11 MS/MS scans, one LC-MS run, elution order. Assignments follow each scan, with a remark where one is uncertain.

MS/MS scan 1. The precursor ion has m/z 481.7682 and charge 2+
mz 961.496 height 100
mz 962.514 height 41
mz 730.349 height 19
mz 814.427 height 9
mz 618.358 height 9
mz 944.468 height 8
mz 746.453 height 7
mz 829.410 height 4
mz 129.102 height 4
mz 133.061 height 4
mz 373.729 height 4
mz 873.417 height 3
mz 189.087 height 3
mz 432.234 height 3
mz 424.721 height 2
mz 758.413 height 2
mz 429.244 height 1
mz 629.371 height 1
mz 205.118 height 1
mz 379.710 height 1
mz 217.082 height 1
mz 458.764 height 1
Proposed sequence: SEKGRVTSV
Estimated probability: 0.80
Alternative assignments: n/a
Peak labels: 189.09 [a2], 205.12 [y2], 217.08 [b2], 373.73 [y7++], 379.71 [b7++], 429.24 [y8-H2O++], 618.36 [y6], 746.45 [y7], 758.41 [b7]

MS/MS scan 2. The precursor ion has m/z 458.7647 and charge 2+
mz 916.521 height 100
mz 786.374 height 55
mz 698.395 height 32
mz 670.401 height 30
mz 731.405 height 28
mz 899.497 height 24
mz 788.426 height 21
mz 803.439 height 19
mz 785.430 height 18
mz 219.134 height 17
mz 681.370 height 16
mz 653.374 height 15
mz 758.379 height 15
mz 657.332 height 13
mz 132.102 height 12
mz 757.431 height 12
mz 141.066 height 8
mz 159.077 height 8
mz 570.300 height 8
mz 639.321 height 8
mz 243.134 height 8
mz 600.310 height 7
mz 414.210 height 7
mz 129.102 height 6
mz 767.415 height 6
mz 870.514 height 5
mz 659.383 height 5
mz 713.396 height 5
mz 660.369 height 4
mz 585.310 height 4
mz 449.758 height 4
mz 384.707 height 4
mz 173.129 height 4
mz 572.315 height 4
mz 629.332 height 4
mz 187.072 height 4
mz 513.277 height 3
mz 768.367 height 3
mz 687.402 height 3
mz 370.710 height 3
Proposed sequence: KERNGLSL
Estimated probability: 0.85
Alternative assignments: LGSRGNISL 0.05
More than one sequence is compatible with the scan.
Chemical formula: C38H69N13O13; Bonds covered: 5 of 7; Protein: Histone H1.5 (H1-5, P16401); Protein positions: 55-62
Peak labels (best match): 132.10 [y1], 219.13 [y2], 384.71 [b7-NH3++], 449.76 [precursor-H2O++], 585.31 [b5], 659.38 [y6], 670.40 [a6], 681.37 [b6-NH3], 698.40 [b6], 757.43 [a7], 767.42 [b7-H2O], 785.43 [b7], 788.43 [y7], 916.52 [precursor]
Probable co-eluting peptide: GEARVGSEL, charge 2, m/z 459.24; its peaks: 187.07 [b2], 414.21 [b4], 513.28 [b5], 570.30 [b6], 657.33 [b7], 660.37 [y6], 731.41 [y7], 786.37 [b8]

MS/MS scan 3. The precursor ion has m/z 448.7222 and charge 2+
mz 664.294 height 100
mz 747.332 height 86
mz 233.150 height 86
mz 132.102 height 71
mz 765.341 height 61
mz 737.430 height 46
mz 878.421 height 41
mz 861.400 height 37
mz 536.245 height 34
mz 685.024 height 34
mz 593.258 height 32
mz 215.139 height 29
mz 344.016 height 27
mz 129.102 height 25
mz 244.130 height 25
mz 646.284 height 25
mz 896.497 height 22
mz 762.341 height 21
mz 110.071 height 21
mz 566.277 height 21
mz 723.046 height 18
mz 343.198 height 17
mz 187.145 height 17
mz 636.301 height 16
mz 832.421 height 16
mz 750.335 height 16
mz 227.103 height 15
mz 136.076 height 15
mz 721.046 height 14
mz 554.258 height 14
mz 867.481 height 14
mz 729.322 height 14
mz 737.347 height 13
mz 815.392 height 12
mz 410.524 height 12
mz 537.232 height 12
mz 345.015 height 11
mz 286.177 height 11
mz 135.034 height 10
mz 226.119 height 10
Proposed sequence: KDYEGATL
Estimated probability: 0.95
Alternative assignments: n/a
Chemical formula: C39H61N9O15; Bonds covered: 4 of 7
Peak labels: 132.10 [y1], 136.08 [immonium Y], 215.14 [y2-H2O], 226.12 [b2-H2O], 227.10 [b2-NH3], 233.15 [y2], 244.13 [b2], 286.18 [y3-H2O], 343.20 [y4-H2O], 593.26 [b5], 636.30 [a6], 646.28 [b6-H2O], 664.29 [b6], 737.35 [a7], 747.33 [b7-H2O], 750.34 [y7-H2O], 765.34 [b7]

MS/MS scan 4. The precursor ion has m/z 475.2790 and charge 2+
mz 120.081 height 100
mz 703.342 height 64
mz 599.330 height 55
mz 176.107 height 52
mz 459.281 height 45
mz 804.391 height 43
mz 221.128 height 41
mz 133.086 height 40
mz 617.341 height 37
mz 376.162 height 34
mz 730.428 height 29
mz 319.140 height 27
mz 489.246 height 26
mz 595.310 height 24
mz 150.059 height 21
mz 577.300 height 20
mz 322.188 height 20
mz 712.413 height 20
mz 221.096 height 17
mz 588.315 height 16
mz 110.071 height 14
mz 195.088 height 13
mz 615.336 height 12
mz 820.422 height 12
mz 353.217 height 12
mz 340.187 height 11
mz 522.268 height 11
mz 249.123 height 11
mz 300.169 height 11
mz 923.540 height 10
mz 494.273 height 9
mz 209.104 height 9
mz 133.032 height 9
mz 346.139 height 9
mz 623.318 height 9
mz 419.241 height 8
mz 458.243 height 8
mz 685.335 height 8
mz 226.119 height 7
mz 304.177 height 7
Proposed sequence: not identified
Several fragments fit a peptide of similar m/z: FTDVIGHY, charge 2, m/z 476.23; its peaks: 249.12 [b2], 319.14 [y2], 376.16 [y3], 489.25 [y4], 588.32 [y5], 703.34 [y6], 804.39 [y7]

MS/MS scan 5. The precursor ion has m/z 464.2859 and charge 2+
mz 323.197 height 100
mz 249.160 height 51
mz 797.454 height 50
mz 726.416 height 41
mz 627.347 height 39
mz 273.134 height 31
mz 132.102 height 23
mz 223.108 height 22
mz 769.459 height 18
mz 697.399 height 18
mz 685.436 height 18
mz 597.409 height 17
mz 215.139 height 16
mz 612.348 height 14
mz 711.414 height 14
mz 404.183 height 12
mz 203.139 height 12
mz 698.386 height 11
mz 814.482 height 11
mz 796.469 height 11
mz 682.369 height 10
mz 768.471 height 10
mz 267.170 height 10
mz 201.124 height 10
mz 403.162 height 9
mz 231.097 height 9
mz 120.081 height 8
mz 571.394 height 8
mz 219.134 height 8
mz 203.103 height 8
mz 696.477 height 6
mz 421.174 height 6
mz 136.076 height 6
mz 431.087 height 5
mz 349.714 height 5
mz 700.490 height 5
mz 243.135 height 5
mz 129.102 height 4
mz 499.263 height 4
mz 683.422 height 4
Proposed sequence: no confident match

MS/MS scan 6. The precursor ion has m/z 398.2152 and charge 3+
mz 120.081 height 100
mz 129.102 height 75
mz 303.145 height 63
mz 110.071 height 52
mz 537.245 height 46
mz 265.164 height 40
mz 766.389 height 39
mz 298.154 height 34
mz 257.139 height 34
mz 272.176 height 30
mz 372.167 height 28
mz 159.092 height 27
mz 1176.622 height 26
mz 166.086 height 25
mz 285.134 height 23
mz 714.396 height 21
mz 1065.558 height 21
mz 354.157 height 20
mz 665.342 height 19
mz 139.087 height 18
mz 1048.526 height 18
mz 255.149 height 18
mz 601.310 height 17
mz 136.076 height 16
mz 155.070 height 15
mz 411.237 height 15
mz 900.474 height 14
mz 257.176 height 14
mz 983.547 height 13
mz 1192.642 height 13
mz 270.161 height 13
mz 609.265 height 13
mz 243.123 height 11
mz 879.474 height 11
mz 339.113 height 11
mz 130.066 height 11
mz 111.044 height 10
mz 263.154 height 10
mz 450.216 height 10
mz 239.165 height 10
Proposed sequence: unknown
Several fragments fit a peptide of similar m/z: KWLTKSFHF, charge 3, m/z 398.55; its peaks: 166.09 [y1], 303.15 [y2], 450.22 [y3], 537.25 [y4], 665.34 [y5], 766.39 [y6], 879.47 [y7], 1065.56 [y8]

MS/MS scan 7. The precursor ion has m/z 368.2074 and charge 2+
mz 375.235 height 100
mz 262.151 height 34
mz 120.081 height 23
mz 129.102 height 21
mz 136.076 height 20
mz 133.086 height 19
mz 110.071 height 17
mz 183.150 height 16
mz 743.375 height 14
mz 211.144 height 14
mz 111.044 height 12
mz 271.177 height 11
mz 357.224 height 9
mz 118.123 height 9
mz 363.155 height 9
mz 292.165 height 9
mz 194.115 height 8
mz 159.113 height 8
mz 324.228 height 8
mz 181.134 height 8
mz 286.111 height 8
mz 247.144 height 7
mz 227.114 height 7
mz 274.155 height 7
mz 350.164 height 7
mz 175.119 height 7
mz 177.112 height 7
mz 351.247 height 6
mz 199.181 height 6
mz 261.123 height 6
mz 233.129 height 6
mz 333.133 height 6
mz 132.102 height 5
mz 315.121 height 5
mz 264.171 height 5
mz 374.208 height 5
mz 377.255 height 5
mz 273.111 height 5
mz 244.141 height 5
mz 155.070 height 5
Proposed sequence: no peptide assigned

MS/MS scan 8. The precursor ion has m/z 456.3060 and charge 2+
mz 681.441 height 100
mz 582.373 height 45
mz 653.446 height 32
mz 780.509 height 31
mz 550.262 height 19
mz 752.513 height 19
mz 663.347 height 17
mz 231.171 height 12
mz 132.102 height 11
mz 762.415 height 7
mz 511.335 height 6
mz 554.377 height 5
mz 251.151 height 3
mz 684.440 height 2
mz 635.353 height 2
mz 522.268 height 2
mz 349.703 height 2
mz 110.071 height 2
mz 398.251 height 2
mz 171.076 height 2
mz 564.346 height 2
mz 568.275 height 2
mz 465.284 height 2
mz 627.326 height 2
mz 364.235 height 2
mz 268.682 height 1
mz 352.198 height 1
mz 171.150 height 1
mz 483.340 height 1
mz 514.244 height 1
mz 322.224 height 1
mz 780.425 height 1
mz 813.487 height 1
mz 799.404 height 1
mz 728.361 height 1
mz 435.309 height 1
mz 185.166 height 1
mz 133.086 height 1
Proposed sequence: RQIIAVVL
Estimated probability: 0.85
Alternative assignments: n/a
Chemical formula: C42H78N12O10; Bonds covered: 5 of 7; Protein: GEL complex subunit OPTI (RAB5IF, Q9BUV8); Protein positions: 49-56
Peak labels: 132.10 [y1], 231.17 [y2], 398.25 [b3], 483.34 [a4], 511.34 [b4], 554.38 [a5], 582.37 [b5], 653.45 [a6], 681.44 [b6], 752.51 [a7], 780.51 [b7]

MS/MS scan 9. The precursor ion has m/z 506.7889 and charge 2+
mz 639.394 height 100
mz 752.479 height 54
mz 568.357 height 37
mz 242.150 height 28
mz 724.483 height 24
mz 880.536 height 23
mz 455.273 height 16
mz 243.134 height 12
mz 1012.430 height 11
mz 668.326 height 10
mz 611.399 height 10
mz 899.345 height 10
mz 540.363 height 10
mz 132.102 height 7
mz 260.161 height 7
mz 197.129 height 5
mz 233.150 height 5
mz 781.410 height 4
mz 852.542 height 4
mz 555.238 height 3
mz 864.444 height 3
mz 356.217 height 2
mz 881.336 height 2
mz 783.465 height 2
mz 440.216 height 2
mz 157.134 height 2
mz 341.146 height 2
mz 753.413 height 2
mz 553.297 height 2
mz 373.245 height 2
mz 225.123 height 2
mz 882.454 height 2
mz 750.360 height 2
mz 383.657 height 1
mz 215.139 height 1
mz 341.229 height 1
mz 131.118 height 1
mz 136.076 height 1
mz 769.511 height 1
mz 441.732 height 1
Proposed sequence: none found

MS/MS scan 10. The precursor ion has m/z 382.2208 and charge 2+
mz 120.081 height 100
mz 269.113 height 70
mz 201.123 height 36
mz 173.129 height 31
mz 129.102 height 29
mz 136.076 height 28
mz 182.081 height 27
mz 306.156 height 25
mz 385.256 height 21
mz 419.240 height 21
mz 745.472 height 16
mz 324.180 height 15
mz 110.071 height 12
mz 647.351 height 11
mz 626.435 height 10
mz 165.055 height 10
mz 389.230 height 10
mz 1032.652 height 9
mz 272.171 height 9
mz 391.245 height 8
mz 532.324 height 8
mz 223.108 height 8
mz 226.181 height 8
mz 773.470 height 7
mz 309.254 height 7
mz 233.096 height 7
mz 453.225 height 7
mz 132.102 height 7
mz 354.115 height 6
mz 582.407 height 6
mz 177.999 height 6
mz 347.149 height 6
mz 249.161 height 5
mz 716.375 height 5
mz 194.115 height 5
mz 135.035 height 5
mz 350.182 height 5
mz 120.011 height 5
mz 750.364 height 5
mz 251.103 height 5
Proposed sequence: no confident match

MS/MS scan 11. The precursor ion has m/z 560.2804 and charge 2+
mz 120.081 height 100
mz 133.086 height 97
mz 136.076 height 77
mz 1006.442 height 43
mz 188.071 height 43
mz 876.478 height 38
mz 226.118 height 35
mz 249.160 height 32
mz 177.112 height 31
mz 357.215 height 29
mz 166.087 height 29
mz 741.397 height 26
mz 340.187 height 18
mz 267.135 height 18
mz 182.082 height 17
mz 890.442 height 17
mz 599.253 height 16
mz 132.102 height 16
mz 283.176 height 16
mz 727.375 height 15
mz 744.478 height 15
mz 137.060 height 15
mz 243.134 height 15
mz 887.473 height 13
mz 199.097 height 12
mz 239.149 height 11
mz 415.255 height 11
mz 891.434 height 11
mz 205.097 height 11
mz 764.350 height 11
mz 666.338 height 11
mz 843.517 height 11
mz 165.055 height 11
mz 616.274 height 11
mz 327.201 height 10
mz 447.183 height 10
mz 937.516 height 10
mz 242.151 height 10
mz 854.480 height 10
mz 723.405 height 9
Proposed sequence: unknown

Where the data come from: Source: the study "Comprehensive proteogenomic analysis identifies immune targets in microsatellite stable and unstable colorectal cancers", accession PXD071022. Species sampled: Homo sapiens. The sample: material: primary tumor tissue (large intestine); clinical group: colorectal adenocarcinoma; extract: HLA class I peptides (W6/32 immunoprecipitation). Undigested sample; no protease applied. The peptides were measured on Orbitrap Ascend.